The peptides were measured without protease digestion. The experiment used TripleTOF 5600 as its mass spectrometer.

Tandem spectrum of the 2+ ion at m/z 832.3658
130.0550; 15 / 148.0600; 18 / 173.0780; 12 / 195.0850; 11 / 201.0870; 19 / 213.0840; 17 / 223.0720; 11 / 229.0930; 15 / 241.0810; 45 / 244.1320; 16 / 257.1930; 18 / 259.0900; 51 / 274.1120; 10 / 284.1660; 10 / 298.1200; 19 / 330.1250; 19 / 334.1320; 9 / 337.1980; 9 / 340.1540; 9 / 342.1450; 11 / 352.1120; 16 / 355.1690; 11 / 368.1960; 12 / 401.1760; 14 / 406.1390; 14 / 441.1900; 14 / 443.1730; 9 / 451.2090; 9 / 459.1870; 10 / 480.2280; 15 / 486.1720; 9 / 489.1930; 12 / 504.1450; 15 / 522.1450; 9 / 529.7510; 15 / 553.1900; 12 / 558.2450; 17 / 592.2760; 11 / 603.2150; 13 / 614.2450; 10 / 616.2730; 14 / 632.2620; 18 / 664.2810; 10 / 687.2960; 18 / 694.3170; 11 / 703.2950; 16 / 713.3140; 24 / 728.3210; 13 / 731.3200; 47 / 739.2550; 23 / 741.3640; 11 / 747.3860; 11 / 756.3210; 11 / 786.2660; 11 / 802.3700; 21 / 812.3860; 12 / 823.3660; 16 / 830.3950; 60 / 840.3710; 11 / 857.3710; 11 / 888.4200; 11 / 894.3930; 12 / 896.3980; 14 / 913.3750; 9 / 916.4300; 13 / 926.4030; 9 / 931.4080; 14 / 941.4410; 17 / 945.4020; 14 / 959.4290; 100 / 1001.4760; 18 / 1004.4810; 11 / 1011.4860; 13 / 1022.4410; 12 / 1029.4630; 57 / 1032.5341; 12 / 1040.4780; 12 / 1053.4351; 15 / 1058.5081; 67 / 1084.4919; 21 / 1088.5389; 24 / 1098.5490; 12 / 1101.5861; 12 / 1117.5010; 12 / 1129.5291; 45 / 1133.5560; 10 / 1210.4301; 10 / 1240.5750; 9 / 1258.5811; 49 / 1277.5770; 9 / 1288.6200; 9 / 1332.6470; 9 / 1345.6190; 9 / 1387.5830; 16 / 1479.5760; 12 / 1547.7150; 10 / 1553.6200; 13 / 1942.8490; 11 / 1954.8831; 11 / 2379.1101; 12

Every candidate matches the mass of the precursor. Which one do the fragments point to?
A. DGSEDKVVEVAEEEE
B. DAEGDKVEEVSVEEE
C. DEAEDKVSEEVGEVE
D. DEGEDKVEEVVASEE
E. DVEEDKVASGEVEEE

The answer is A. Number of matched b and y ions: 14 for A, 6 for B, 2 for C, 3 for D and 5 for E.

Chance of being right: 99%
Ion assignments: 959.4290 -> b9; 1058.5081 -> b10; 830.3950 -> b8; 259.0900 -> y2-H2O; 1258.5811 -> b12; 731.3200 -> b7; 1129.5291 -> b11; 713.3140 -> b7-H2O; 330.1250 -> int(AEE); 148.0600 -> y1; 687.2960 -> y6-H2O; 632.2620 -> b6; 941.4410 -> b9-H2O; 823.3660 -> p-H2O++; 1387.5830 -> b13; 130.0550 -> y1-H2O; 529.7510 -> b10++; 504.1450 -> b5; 480.2280 -> b9++; 406.1390 -> y3; 812.3860 -> b8-H2O; 1040.4780 -> b10-H2O; 694.3170 -> b13++; 614.2450 -> b6-H2O; 1240.5750 -> b12-H2O